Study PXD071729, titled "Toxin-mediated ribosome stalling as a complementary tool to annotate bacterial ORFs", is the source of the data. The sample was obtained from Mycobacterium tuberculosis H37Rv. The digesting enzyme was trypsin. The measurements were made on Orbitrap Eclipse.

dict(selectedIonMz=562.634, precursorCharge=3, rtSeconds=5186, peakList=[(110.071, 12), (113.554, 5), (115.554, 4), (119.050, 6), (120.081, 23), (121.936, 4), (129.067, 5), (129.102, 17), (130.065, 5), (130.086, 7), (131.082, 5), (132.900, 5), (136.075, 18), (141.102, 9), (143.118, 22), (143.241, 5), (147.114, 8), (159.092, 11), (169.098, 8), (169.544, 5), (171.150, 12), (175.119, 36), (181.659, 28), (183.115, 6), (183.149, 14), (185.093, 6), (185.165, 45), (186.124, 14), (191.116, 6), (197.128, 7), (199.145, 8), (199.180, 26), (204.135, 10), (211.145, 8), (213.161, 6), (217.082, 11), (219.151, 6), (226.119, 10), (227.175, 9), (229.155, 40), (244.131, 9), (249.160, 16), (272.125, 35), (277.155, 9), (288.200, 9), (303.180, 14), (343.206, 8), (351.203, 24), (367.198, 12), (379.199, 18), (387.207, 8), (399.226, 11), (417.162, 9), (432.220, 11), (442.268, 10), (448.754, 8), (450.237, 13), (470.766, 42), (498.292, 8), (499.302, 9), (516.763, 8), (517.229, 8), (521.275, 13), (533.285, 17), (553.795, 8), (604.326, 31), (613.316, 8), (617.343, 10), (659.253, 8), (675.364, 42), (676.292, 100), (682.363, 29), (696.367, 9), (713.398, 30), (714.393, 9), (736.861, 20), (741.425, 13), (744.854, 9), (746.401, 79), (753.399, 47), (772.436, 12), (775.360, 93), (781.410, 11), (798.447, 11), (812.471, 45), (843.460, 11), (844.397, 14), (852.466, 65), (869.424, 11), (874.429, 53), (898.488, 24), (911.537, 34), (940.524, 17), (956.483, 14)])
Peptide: WKDLGLVVVDEEQR
Posterior probability: 99%
Alternatives: -
Formula: C75H120N20O24
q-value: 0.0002
Protein: Transcription-repair-coupling factor (mfd, P9WMQ5)
Organism: Mycobacterium tuberculosis
Precursor neutral mass: 1684.880 Da
Peak annotations: 159.092 Imm-W, 175.119 y1, 303.180 y2, 399.226 internal-DLGL, 432.220 y3, 676.292 y5, 696.367 b6-NH3, 713.398 b6, 775.360 y6, 812.471 b7, 874.429 y7, 911.537 b8, 956.483 y8-NH3
Looks chimeric with: DGVVAAMLYGK [z=2] - 147.114 y1, 204.135 y2, 272.125 b3, 367.198 y3, 682.363 y6, 753.399 y7, 852.466 y8